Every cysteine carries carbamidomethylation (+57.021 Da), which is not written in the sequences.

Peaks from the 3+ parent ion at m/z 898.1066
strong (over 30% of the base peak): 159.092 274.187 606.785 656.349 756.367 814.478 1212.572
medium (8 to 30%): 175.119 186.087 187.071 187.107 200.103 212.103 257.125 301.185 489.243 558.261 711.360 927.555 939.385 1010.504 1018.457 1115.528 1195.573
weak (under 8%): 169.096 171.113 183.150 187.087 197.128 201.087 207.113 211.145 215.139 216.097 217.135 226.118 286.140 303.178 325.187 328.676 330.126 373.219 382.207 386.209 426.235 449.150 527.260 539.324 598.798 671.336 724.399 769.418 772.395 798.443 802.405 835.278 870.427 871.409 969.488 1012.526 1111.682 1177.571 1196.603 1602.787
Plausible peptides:
1) GQPAGSILGDGEIWVPPFDGYFDVR 90%
Modified residues: none | Elemental formula: C125H178N30O37 | Error: +0.4 ppm | Intensity explained: 58% | Bonds covered: 11 of 24 | Protein match: Oligopeptide ABC transporter, periplasmic oligopeptide-binding protein (SPO0706, Q5LVJ5) | Protein positions: 551-575 | Taxon: Ruegeria pomeroyi | Neutral mass: 2691.298 Da | Order not shown by the fragments: G1-Q2, P3-L8, G9-G11, E12-I13, W14-V15, G20-D23
Fragment annotation: 159.092 imm W; 169.096 internal-PA; 171.113 internal-LG; 175.119 y(1); 186.087 b(2); 187.071 internal-GE; 197.128 internal-VP; 216.097 internal-AGS; 226.118 internal-QP; 274.187 y(2); 286.140 internal-LGD; 426.235 internal-PAGSI; 558.261 y(9)^2+; 606.785 y(10)^2+; 724.399 b(8); 756.367 y(6); 870.427 y(14)^2+; 871.409 y(7); 1018.457 y(8); 1115.528 y(9); 1177.571 b(13)-H2O; 1195.573 b(13); 1196.603 y(22)-H2O^2+; 1212.572 y(10)

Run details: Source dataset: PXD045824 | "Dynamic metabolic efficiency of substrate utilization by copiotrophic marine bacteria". The study covers Alteromonas macleodii and Ruegeria pomeroyi DSS-3. Sample conditions: strain: DSS-3; material: cells; medium: acetate. The sample was digested using trypsin. Instrument for these spectra: Orbitrap Fusion.